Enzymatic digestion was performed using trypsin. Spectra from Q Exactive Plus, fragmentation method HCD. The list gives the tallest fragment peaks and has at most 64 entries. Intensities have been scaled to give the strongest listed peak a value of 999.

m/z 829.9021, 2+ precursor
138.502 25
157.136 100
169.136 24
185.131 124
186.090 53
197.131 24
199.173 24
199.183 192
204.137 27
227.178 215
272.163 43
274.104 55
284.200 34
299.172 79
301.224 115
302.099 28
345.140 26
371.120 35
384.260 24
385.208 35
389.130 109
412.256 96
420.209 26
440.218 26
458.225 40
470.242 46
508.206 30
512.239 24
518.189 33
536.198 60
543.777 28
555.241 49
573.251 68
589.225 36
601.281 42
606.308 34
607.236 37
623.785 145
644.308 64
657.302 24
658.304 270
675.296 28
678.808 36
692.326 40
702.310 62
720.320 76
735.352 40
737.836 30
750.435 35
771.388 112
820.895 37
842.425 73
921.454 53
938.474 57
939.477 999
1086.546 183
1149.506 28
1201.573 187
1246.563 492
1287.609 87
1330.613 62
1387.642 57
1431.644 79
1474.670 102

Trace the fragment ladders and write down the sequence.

Charge 2+ and m/z 829.9021 put the neutral mass of the precursor at 1657.790 Da.

y ladder (C-terminus first), start = water + proton (19.018):
y 385.208: +366.190 = a stretch that the mass alone does not identify
y 601.281: +216.073 = a gap, perhaps D + T, or E + S
y 658.304: +57.023 = G
y 771.388: +113.084 = L/I
y 842.425: +71.037 = A
y 939.477: +97.052 = P
y 1086.546: +147.069 = F
y 1201.573: +115.027 = D
y 1330.613: +129.040 = E
y 1387.642: +57.029 = G
Last y -> MH+ (whole peptide): 271.15 = a stretch that the mass alone does not identify

We read the b series from the N-terminus, starting from a proton (1.007):
b2 185.131: +184.124 = a gap, perhaps A + L/I
b3 272.163: +87.032 = S
b 458.225: +186.062 = a gap, perhaps W, or A + D, or E + G
b 573.251: +115.026 = D
b 720.320: +147.069 = F
b 1474.670: +754.350 = a stretch that the mass alone does not identify
Whole peptide (MH+, less water) minus the last b ion: 166.12 = R(+10.01)

Between the cleavages of b 1474.670 and y 385.208, by the precursor mass: 200.07 = a gap, perhaps A + E

These steps get as far as [184.124]SGEDFPALG[216.073][200.07]R(+10.01), leaving the gaps open. L is written for L/I.

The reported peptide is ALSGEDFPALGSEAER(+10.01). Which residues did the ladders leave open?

Gap 184.124 -> AL (184.121)
Gap 216.073 -> SE (216.075)
Gap 200.07 -> AE (200.080)
Whole peptide: calculated 1657.782 Da, measured 1657.790.

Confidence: very strong, 99%
Explained peaks: y9 = 939.477, y6 = 658.304, y11 = 1201.573, y10 = 1086.546, b2 = 185.131, y7 = 771.388, internal SGED = 389.130, b15 = 1474.670, a2 = 157.136, b7 = 720.320, y8 = 842.425, b6 = 573.251, b7-H2O = 702.310, y12 = 1330.613, y13 = 1387.642, internal SGE = 274.104, b6-H2O = 555.241, y9^2 = 470.242, b3 = 272.163, y5 = 601.281, b5 = 458.225, a7 = 692.326, parent-H2O^2 = 820.895, y3 = 385.208, y14^2 = 737.836, y10^2 = 543.777, internal GED = 302.099, b5-H2O = 440.218, internal GSEA = 345.140, y12-NH3^2 = 657.302